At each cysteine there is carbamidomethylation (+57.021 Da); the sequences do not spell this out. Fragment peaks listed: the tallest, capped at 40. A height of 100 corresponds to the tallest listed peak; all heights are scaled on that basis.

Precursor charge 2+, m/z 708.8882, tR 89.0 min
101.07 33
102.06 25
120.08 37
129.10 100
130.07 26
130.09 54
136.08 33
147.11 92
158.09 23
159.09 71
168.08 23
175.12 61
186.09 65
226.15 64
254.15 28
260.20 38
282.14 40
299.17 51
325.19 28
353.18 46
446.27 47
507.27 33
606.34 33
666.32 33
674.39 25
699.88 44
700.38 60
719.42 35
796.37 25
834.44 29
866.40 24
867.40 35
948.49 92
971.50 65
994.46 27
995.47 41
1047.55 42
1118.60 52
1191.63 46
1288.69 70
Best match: QGIAVNDIVANFR
Estimated confidence: 0.90
Not ruled out: none close
Elemental formula: C62H101N19O19
Precursor error: +6.9 ppm
Intensity explained: 48%
Cleavages seen: 10 of 12
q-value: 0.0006
Protein: Uncharacterized protein (Pden_2350, A1B4J6)
Residues: 89-101
Organism: Paracoccus denitrificans
Precursor neutral mass: 1415.762 Da
Order taken from the database: A10-F12
Matched peaks:
101.07 33 a1
102.06 25 ?
120.08 37 F immonium
129.10 100 ?
130.07 26 ?
130.09 54 ?
136.08 33 ?
147.11 92 ?
158.09 23 a2
159.09 71 ?
168.08 23 b2-H2O
175.12 61 y1
186.09 65 b2
226.15 64 ?
254.15 28 ?
260.20 38 ?
282.14 40 b3-NH3
299.17 51 b3
325.19 28 ?
353.18 46 b4-NH3
446.27 47 ?
507.27 33 y4
606.34 33 y5
666.32 33 ?
674.39 25 ?
699.88 44 prec-H2O²⁺
700.38 60 prec-H2O²⁺ isotope
719.42 35 y6
796.37 25 ?
834.44 29 y7
866.40 24 ?
867.40 35 ?
948.49 92 y8
971.50 65 ?
994.46 27 ?
995.47 41 ?
1047.55 42 y9
1118.60 52 y10
1191.63 46 ?
1288.69 70 y12

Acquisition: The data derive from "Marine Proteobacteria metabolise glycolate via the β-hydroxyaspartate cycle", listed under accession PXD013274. Sample origin: Paracoccus denitrificans PD1222. Recorded for this sample: strain: PD1222; material: cells; time: mid-exponential phase; extract: SDS lysate, tryptic peptides (SP3). Proteins were subjected to digestion with trypsin. The mass spectrometer used for acquisition was Q Exactive.